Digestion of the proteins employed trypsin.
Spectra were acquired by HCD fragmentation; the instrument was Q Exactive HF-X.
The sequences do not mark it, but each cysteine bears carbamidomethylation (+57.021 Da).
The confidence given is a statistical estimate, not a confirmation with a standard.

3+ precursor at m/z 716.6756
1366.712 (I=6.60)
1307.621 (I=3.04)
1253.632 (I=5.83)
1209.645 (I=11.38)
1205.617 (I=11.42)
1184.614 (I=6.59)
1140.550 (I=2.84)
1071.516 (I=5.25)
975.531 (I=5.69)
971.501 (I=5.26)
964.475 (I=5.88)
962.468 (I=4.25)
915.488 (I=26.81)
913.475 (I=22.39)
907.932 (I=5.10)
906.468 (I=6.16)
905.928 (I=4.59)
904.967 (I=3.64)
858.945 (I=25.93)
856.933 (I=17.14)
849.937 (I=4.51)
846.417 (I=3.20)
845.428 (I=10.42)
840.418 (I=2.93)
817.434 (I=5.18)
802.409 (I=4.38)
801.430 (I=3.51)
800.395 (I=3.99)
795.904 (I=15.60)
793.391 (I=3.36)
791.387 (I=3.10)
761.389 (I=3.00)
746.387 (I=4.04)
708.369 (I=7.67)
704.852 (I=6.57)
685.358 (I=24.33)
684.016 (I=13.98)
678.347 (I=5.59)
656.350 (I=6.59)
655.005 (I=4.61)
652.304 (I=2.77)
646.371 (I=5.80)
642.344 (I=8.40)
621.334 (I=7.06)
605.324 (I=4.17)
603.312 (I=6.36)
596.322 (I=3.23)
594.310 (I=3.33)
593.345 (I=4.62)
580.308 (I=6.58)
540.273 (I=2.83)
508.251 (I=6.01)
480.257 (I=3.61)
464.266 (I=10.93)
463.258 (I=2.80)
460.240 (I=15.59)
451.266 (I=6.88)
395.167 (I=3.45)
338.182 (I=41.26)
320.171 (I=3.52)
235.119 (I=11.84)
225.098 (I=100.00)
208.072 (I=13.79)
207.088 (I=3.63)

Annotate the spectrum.
b(2)-H2O = 207.088, b(2) = 225.098, int(HP) = 235.119, b(3)-H2O = 320.171, b(3) = 338.182, int(EQH) = 395.167, b(4) = 451.266, y(4) = 460.240, int(LEQH) = 508.251, b(9)++ = 540.273, b(5) = 580.308, y(11)-H3PO4++ = 603.312, y(6)-H3PO4 = 642.344, y(11)++ = 652.304, precursor-H3PO4+++ = 684.016, b(12)++ = 704.852, b(6) = 708.369, b(13)++ = 761.389, b(14)-H3PO4++ = 795.904, y(14)-H3PO4++ = 800.395, a(7) = 817.434, b(7) = 845.428, y(15)-H3PO4++ = 856.933, y(15)++ = 905.928, y(16)-H3PO4++ = 913.475, y(16)++ = 962.468, y(9)-H3PO4 = 971.501, y(11)-H3PO4 = 1205.617

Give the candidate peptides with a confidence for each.
* SHILEQHPHTLDLS[+79.9663]PSEK	confident, 99%

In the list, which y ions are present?
y4, y11, y15 and y16.